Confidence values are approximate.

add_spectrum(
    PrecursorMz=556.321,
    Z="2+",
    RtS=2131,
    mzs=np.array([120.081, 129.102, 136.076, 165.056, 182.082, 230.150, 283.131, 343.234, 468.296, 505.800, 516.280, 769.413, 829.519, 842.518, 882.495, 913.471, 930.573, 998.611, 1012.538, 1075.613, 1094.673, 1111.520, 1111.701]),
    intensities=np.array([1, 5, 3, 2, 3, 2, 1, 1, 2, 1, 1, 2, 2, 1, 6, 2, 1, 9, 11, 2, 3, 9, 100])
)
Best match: TKIKTIGSTY (confidence 0.90)
Mods: none; Molecular formula: C50H86N12O16; Share of listed intensity explained: 13%; Cleavages seen: 5 of 9; From protein: Adenylate cyclase type 3 (ADCY3, O60266); Protein positions: 972-981; Organism: Homo sapiens; Neutral mass: 1110.627 Da
Fragment matches:
182.082	y1+
283.131	y2+
769.413	y7+
882.495	y8+
505.800	y9++
230.150	b2+
343.234	b3+
829.519	b8+
930.573	b9+
136.076	imm Y

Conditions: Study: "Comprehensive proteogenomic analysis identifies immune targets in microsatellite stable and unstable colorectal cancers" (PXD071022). The sample derives from Homo sapiens. Sample conditions: material: primary tumor tissue (colon); clinical group: colorectal adenocarcinoma; extract: HLA class I peptides (W6/32 immunoprecipitation). The peptides were measured without protease digestion. Tandem mass spectra were obtained on Orbitrap Ascend.